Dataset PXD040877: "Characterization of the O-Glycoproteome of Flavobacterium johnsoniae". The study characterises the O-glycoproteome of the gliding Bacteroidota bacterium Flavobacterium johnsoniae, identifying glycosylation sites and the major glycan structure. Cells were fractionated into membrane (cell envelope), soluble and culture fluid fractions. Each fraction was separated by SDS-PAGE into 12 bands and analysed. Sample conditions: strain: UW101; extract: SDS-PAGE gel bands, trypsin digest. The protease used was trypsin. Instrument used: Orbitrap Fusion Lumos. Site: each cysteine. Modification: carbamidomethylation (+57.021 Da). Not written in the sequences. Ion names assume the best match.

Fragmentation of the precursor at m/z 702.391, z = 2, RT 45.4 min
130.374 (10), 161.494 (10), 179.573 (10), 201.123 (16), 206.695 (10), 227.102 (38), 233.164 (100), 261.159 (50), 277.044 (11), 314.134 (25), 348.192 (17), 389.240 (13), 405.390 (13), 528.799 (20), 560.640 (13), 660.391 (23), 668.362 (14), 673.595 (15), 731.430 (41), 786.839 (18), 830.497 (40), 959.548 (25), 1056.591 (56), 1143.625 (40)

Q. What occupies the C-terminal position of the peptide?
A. Lysine, i.e. K.

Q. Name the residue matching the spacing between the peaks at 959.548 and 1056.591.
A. That is a gap of 97.043, so it matches proline (P) (residue mass 97.053).

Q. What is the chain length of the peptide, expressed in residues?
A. A total of 13 residues.

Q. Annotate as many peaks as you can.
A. y3 +LEK (389.240), y6 +SAL (660.391), y7 +A (731.430), y8 +V (830.497), y9 +E (959.548), y10 +P (1056.591), y10++ (528.799), y11 +S (1143.625), b2 +FI (261.159), b3 +S (348.192), a2 (233.164), IS internal (201.123), PE internal (227.102), SPE internal (314.134)

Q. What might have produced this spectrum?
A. FISPEVASALLEK
Match confidence: confident, 99%
Competing matches: none

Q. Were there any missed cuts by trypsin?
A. Missed sites: 0.

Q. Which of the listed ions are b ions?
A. b2 and b3.

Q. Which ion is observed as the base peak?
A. What appears at m/z 233.164 is a2, namely the first 2 residues (FI), charge 1+, minus CO.